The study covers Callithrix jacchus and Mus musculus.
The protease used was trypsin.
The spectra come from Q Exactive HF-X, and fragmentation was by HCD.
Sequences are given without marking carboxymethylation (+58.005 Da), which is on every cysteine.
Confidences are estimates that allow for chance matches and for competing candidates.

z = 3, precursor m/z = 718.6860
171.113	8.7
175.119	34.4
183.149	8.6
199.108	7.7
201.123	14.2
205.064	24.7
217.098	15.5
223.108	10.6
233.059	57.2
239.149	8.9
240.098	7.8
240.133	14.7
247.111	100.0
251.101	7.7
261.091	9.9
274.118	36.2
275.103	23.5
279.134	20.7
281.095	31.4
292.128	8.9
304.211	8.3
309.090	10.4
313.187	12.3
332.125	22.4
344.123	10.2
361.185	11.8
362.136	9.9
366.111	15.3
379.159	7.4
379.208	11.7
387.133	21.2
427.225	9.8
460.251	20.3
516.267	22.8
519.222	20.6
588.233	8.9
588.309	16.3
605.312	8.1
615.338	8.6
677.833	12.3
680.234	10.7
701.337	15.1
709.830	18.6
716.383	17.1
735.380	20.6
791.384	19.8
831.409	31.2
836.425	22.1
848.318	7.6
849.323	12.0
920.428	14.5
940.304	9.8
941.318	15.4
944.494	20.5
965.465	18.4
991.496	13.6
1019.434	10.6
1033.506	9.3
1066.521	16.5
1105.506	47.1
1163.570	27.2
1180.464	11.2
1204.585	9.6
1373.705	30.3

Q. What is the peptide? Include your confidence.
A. CLSYQKPIPTETFQVADR
How sure: 90%
Competing matches: -

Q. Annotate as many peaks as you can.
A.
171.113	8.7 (?)
175.119	34.4 (y1)
183.149	8.6 (?)
199.108	7.7 (?)
201.123	14.2 (?)
205.064	24.7 (?)
217.098	15.5 (?)
223.108	10.6 (?)
233.059	57.2 (?)
239.149	8.9 (?)
240.098	7.8 (?)
240.133	14.7 (?)
247.111	100.0 (a2)
251.101	7.7 (?)
261.091	9.9 (?)
274.118	36.2 (?)
275.103	23.5 (b2)
279.134	20.7 (?)
281.095	31.4 (?)
292.128	8.9 (?)
304.211	8.3 (?)
309.090	10.4 (?)
313.187	12.3 (?)
332.125	22.4 (?)
344.123	10.2 (b3-H2O)
361.185	11.8 (y3)
362.136	9.9 (b3)
366.111	15.3 (?)
379.159	7.4 (internal-SYQ)
379.208	11.7 (?)
387.133	21.2 (?)
427.225	9.8 (?)
460.251	20.3 (y4)
516.267	22.8 (?)
519.222	20.6 (?)
588.233	8.9 (?)
588.309	16.3 (y5)
605.312	8.1 (?)
615.338	8.6 (?)
677.833	12.3 (?)
680.234	10.7 (?)
701.337	15.1 (b12-H2O^2)
709.830	18.6 (?)
716.383	17.1 (?)
735.380	20.6 (y6)
791.384	19.8 (?)
831.409	31.2 (?)
836.425	22.1 (y7)
848.318	7.6 (?)
849.323	12.0 (?)
920.428	14.5 (?)
940.304	9.8 (?)
941.318	15.4 (?)
944.494	20.5 (?)
965.465	18.4 (y8)
991.496	13.6 (b8)
1019.434	10.6 (?)
1033.506	9.3 (?)
1066.521	16.5 (y9)
1105.506	47.1 (?)
1163.570	27.2 (y10)
1180.464	11.2 (?)
1204.585	9.6 (?)
1373.705	30.3 (y12)

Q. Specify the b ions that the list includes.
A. b2, b3 and b8.

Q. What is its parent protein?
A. Semaphorin-7A (SEMA7A, U3NLN1, Callithrix jacchus), residues 362 to 379.

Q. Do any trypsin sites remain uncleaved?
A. No missed sites.

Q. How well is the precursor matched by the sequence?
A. With a calculated m/z of 718.6894, the error comes to -4.7 ppm.